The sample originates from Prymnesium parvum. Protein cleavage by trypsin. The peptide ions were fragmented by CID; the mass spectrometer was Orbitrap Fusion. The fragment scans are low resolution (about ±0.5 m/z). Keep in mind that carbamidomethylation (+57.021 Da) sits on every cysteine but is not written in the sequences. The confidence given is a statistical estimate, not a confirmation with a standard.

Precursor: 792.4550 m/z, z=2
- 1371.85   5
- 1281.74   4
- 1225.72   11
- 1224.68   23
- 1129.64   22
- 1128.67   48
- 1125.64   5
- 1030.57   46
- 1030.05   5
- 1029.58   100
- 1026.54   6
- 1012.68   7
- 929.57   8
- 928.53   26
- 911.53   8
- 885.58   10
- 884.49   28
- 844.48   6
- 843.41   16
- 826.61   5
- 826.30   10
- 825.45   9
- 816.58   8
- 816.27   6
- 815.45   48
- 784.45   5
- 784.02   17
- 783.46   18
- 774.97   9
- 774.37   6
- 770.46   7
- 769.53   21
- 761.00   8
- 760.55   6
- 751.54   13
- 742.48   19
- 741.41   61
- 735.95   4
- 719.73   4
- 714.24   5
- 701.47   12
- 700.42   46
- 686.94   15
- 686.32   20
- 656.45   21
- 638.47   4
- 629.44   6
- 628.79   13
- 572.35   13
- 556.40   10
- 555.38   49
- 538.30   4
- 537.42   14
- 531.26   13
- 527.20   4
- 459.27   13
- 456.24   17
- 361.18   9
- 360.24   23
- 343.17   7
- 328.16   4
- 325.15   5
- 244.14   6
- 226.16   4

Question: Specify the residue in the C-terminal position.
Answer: Residue: arginine (R).

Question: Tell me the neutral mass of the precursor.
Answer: Applying (m/z − 1.00728) × 2 yields 1582.895 Da.

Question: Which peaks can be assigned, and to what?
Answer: y10 at 1029.58, b5 at 555.38, y8 at 815.45, y11 at 1128.67, y7 at 700.42, b8 at 884.49, y9 at 928.53, y4 at 360.24, b11 at 1224.68, y11 M+1 at 1129.64, b6 at 656.45, b7 at 769.53, y13 2+ at 686.32, parent-H2O 2+ at 783.46, b4 at 456.24, b5-H2O at 537.42, y5 at 459.27, y12 2+ at 628.79, b7-H2O at 751.54, y6 at 572.35, y7 M+1 at 701.47, b11 M+1 at 1225.72, b8 M+1 at 885.58, b5 M+1 at 556.40, y9-NH3 at 911.53, y9 M+1 at 929.57, y4-NH3 at 343.17, b7 M+1 at 770.46, y8 M+1 at 816.27, b10 at 1125.64, y13 at 1371.85, b6-H2O at 638.47, b3 at 328.16, b12 at 1281.74, y14 2+ at 735.95

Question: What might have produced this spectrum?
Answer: IVDKVTIDQLVGGAR - 99%

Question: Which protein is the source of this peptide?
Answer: Citrate synthase (AB1Y20_017497, A0AB34JKF2), residues 60 to 74.

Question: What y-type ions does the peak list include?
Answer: y4, y5, y6, y7, y8, y9, y10, y11, y12, y13 and y14.